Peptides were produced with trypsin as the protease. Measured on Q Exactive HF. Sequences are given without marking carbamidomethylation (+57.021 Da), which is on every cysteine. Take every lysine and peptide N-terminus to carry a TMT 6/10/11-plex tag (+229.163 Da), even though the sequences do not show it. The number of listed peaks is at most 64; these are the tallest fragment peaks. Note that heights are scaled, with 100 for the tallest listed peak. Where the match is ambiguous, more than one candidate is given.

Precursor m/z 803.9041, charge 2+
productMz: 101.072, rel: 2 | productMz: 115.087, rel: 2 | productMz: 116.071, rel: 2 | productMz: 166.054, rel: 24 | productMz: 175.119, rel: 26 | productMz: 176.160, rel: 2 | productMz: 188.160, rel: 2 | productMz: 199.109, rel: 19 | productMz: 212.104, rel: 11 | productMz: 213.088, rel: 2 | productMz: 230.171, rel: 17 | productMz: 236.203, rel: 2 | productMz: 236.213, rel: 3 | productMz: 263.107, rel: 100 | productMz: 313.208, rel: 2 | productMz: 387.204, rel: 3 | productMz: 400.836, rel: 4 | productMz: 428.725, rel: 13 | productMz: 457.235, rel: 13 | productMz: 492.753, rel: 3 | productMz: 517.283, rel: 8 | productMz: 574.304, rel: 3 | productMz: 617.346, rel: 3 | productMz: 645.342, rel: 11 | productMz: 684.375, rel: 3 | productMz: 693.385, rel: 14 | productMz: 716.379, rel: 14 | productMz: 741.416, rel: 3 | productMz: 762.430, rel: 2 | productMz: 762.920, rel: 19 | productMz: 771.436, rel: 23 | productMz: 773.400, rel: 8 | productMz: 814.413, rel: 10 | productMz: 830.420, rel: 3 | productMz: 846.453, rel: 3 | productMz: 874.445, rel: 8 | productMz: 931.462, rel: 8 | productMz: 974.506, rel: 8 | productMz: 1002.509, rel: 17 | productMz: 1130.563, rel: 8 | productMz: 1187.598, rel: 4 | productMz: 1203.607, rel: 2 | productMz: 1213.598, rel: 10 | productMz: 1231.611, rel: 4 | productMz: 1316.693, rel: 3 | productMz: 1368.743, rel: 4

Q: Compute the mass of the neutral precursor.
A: 1605.794 Da, found by subtracting 1.00728 from the m/z and multiplying the difference by 2.

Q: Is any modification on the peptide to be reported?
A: Yes, as follows: oxidation on M15.

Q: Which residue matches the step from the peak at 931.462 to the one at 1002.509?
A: Gap: 71.047 | Match: alanine (A) | Residue mass: 71.037

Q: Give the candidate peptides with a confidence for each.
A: {"GTEGAAGTGAQTLPM(ox)": "strong, 85%", "GTEGAAGTGAQTLP(ox)M": "very weak, 10%"}
These differ only in where the modification sits.

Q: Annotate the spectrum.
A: y1+ at 166.054, y2+ at 263.107, b3+ at 517.283, b4+ at 574.304, b5+ at 645.342, b6+ at 716.379, b7+ at 773.400, b8+ at 874.445, b9+ at 931.462, b10+ at 1002.509, b11+ at 1130.563, b12+ at 1231.611, y2-CH4SO+ at 199.109, b12-H2O+ at 1213.598, a5+ at 617.346, a8+ at 846.453, a10+ at 974.506, imm Q at 101.072, cleaved tag at 230.171

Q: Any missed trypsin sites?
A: Missed sites: 0.